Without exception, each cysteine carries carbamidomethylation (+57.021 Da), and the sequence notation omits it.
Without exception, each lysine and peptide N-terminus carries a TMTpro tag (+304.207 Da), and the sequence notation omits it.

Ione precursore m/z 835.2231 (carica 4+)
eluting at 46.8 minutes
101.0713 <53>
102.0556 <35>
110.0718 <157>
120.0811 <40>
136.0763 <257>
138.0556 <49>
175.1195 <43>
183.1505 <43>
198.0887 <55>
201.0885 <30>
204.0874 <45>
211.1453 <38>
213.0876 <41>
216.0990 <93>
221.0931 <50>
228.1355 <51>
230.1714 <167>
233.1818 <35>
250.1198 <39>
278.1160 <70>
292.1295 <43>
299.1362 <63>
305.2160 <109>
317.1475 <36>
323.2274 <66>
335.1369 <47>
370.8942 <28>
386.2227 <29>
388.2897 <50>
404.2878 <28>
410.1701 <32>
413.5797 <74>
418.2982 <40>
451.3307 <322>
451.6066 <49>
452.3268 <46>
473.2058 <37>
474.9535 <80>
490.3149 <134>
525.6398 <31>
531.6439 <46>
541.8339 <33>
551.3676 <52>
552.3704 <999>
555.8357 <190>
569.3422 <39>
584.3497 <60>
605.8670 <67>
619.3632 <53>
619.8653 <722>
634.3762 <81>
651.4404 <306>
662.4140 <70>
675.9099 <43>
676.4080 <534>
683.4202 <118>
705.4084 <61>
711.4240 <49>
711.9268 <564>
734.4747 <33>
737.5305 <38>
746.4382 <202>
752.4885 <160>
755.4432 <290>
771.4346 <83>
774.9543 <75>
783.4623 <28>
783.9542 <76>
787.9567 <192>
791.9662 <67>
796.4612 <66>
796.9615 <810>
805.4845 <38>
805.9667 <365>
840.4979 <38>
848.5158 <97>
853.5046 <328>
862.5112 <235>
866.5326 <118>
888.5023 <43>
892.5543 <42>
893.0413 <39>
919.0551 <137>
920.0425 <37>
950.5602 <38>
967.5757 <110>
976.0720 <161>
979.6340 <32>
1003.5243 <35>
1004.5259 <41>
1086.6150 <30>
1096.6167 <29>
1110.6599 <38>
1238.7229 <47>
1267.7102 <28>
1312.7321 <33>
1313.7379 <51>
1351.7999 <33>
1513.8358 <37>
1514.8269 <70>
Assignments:
imm Q 101.0713
imm E 102.0556
imm Y 136.0763
int(TN-H2O) 198.0887
int(AE) 201.0885
int(TN) 216.0990
int(YG) 221.0931
int(LN) 228.1355
int(NY-CO) 250.1198
int(NY) 278.1160
int(YGA) 292.1295
int(TNT-H2O) 299.1362
cleaved tag 305.2160
int(TNT) 317.1475
int(NYG) 335.1369
b3^2 490.3149
y2 552.3704
b4^2 555.8357
b5^2 619.8653
y3 651.4404
b6^2 676.4080
b7^2 711.9268
y4-H2O 734.4747
b8-H2O^2 746.4382
y4 752.4885
b8^2 755.4432
b9-H2O^2 796.9615
b9^2 805.9667
y5-H2O 848.5158
b10-H2O^2 853.5046
b10^2 862.5112
y5 866.5326
b11^2 919.0551
y6-NH3 950.5602
y6 967.5757
b12^2 976.0720
y7 1096.6167
b4 1110.6599
b5 1238.7229
b6 1351.7999
Peptide call: KNQMQIASTLLNYGAETNTVTK
Match probability: 99%
Next best: -
Modifications: only the fixed ones
Chemical formula: C127[13C]21H248N32[15N]6O45S
Calculated monoisotopic mass: 3336.8533 Da
Precursor mass error: +3.0 ppm
Cleavages seen: 16 of 21
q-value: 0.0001
Source protein: Ankyrin-2 (Ank2, Q8C8R3)
Location: 639-660
Protein's organism: Mus musculus
Observed mass: 3336.863 Da

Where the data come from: Sample: Mus musculus. Conditions of this sample: material: medial prefrontal cortex. The digest was prepared with trypsin. Analysis was carried out on Orbitrap Fusion Lumos.